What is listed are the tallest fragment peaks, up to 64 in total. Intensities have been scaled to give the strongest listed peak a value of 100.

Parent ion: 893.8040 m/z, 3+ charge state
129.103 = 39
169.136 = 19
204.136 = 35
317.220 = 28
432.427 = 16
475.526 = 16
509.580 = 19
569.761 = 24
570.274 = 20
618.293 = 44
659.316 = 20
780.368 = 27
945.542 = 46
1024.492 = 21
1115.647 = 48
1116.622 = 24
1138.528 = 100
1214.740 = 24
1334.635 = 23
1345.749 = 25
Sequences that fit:
1. ERTTYEIMNPVMVGISQSNLVLGK, 90%
Chemical formula: C116H195N31O37S2
Calculated mass: 2678.3772 Da
Mass error: +4.9 ppm
Protein match: 2-isopropylmalate synthase (leuA, A0A1M6E579)
Observed mass: 2678.390 Da
Fragment assignments:
mz,ion
129.103,y1-H2O
204.136,y2
317.220,y3
569.761,b9++
618.293,b10++
659.316,b11-NH3++
945.542,y9
1024.492,b8
1115.647,y11
1138.528,b9
1334.635,b11
1345.749,y13

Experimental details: Derived from Desulfofundulus sp. TPOSR. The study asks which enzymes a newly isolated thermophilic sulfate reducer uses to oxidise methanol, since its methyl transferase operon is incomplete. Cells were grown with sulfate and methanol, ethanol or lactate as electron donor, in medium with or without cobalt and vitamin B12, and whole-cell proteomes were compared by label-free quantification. Experimental condition: strain: TPOSR (DSM 110707); genome: GCF_011393055.1; material: cells; treatment: lactate (20 mM) as electron donor; time: mid-exponential phase. The protein sample was treated with trypsin for digestion. Fragment spectra were generated by HCD and measured on Orbitrap Exploris 480.